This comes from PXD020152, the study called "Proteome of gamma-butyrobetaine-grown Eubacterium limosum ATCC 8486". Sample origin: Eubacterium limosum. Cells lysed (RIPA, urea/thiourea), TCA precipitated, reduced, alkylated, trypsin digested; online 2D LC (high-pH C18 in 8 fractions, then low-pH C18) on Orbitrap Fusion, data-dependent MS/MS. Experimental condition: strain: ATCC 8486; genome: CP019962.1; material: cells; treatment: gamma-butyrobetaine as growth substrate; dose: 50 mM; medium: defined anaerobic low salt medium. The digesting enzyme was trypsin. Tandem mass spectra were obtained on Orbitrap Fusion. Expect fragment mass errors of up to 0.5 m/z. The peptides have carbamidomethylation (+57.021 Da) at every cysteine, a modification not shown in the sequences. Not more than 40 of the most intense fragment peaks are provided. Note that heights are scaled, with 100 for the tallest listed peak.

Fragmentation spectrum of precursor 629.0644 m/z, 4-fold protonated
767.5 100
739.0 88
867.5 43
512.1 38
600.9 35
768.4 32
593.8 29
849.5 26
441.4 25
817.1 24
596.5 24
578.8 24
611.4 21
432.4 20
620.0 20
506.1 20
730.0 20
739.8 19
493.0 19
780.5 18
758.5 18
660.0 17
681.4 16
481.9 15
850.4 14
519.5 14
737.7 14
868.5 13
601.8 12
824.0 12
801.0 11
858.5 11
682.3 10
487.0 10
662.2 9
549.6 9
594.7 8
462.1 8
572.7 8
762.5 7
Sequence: LPELDIVSIGPDMHDIHTPEER (strong, 90%)
Modifications: none | Theoretical neutral mass: 2512.2268 Da | Share of listed intensity explained: 47% | Precursor neutral mass: 2512.228 Da
Assigned peaks:
| m/z | ion |
|---|---|
| 441.4 | y7^2+ |
| 739.0 | y12^2+ |
| 767.5 | y13^2+ |
| 512.1 | y13^3+ |
| 824.0 | y14^2+ |
| 681.4 | b6 |
| 780.5 | b7 |
| 817.1 | b15^2+ |
| 572.7 | y15-H2O^3+ |
| 849.5 | b8-H2O |
| 867.5 | b8 or y15^2+ |
| 850.4 | b8-H2O 13C |